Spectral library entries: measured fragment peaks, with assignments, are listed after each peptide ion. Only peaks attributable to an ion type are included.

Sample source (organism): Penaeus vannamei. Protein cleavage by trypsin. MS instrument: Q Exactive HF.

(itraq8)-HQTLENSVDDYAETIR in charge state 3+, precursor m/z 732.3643
101.071 19.0 Imm-Q
102.055 18.2 Imm-E
110.071 100.0 Imm-H
136.075 39.8 Imm-Y
175.119 78.3 y1
285.667 43.6 b2++
305.210 42.7 whole tag
327.185 63.7 b3-H2O++
336.191 75.7 b3++
383.727 15.5 b4-H2O++
389.250 19.8 y3
392.732 17.9 b4++
414.272 19.3 a1
442.270 64.7 b1
457.256 39.6 b5++
514.272 28.5 b6++
518.293 20.4 y4
548.786 23.4 b7-H2O++
557.789 15.1 b7++
570.326 19.8 b2
589.330 29.3 y5
633.291 14.3 y11-NH3++
653.366 16.2 b3-H2O
752.390 46.8 y6
784.458 15.9 b4
867.421 35.8 y7
913.495 17.4 b5
982.448 65.7 y8
1081.517 15.2 y9
Est. probability: 0.99

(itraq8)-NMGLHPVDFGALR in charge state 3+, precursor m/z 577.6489
110.071 100.0 Imm-H
112.087 3.8 Imm-R-NH3
158.093 5.0 y1-NH3
175.119 55.1 y1
419.254 7.6 b1
429.231 5.3 b5++
550.295 5.2 b2
563.330 19.9 y5
607.316 26.5 b3
678.357 14.0 y6
692.406 11.5 a4
720.398 24.8 b4
777.429 9.4 y7
857.452 4.7 b5
874.478 36.3 y8
Est. probability: 0.99

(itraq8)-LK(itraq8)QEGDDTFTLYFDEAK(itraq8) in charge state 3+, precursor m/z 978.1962
136.076 65.3 Imm-Y
418.293 40.5 b1
451.314 100.0 y1
522.353 27.0 y2
554.350 17.6 b4++
633.384 9.2 y3-H2O
640.376 37.8 b6++
651.395 28.6 y3
697.887 61.4 b7++
739.415 15.0 b8-H2O++
739.907 9.8 b8-NH3++
748.417 24.5 b8++
749.404 8.9 y4-NH3
766.425 33.6 y4
812.937 10.2 b9-H2O++
813.438 14.4 b9-NH3++
821.948 35.8 b9++
863.464 76.7 b10-H2O++
872.471 36.4 b10++
913.492 42.7 y5
920.008 21.6 b11-H2O++
929.013 19.8 b11++
1010.555 11.9 b12++
1076.557 34.1 y6
1189.630 10.0 y7
Est. probability: 0.99